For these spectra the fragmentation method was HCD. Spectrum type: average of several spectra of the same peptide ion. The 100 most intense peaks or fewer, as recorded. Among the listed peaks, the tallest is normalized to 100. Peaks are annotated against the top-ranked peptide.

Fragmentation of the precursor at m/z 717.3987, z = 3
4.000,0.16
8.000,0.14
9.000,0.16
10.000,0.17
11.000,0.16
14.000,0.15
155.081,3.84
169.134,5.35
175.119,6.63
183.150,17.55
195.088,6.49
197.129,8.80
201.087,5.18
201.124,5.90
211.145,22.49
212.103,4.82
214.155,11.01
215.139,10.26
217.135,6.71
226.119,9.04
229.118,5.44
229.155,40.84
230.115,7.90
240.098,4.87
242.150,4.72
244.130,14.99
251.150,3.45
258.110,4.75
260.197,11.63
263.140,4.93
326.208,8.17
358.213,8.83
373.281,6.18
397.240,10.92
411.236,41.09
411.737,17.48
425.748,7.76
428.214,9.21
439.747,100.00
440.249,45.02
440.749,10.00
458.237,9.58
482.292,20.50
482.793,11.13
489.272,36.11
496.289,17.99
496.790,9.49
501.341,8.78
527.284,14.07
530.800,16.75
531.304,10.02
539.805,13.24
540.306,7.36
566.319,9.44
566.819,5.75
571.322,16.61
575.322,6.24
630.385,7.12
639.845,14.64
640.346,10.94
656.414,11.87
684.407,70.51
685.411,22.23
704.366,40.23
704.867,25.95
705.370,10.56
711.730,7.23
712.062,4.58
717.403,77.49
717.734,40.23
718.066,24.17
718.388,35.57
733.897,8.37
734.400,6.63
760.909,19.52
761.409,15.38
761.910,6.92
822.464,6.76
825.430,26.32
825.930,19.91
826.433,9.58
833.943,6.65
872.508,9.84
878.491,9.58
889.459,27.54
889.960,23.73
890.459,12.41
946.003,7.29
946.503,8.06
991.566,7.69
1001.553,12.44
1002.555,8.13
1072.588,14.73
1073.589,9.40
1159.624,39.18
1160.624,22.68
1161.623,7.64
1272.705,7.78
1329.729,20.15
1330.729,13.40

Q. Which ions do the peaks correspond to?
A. 260.197 = y2 +IK, 373.281 = y3 +L, 501.341 = y4 +Q, 630.385 = y5 +E, 872.508 = y7 +EL, 1001.553 = y8 +E, 1072.588 = y9 +A, 1159.624 = y10 +S, 1272.705 = y11 +I, 1329.729 = y12 +G, 733.897 = y13++ +H, 458.237 = b4, 571.322 = b5 +I, 684.407 = b6 +L, 411.236 = b7++ +H, 878.491 = b8 +G, 439.747 = b8++, 991.566 = b9 +I, 496.289 = b9++, 539.805 = b10++ +S, 575.322 = b11++ +A, 639.845 = b12++ +E, 704.366 = b13++ +E, 760.909 = b14++ +L, 825.430 = b15++ +E, 889.459 = b16++ +Q, 946.003 = b17++ +L, 530.800 = b10-H2O++, 566.319 = b11-H2O++, 656.414 = a6, 711.730 = precursor-NH3+++, 717.403 = precursor+++, 195.088 = int(HG), 201.087 = int(AE), 201.124 = int(IS), 214.155 = int(QL-CO), 230.115 = int(EQ-CO), 240.098 = int(EQ-H2O), 242.150 = int(QL), 251.150 = int(LH), 258.110 = int(EQ), 411.737 = b7++ M+1, 440.249 = b8++ M+1, 440.749 = b8++ M+2, 496.790 = b9++ M+1, 531.304 = b10-H2O++ M+1, 540.306 = b10++ M+1, 566.819 = b11-H2O++ M+1, 640.346 = b12++ M+1, 685.411 = b6 M+1, 704.867 = b13++ M+1, 705.370 = b13++ M+2, 712.062 = precursor-NH3+++ M+1, 717.734 = precursor+++ M+1, 718.066 = precursor+++ M+2, 734.400 = y13++ M+1, 761.409 = b14++ M+1, 761.910 = b14++ M+2, 825.930 = b15++ M+1, 826.433 = b15++ M+2, 889.960 = b16++ M+1, 890.459 = b16++ M+2, 946.503 = b17++ M+1, 1002.555 = y8 M+1, 1073.589 = y9 M+1, 1160.624 = y10 M+1, 1161.623 = y10 M+2, 1330.729 = y12 M+1

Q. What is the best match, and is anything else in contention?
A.
#1 TRAEILHGISAEELEQLIK [0.99]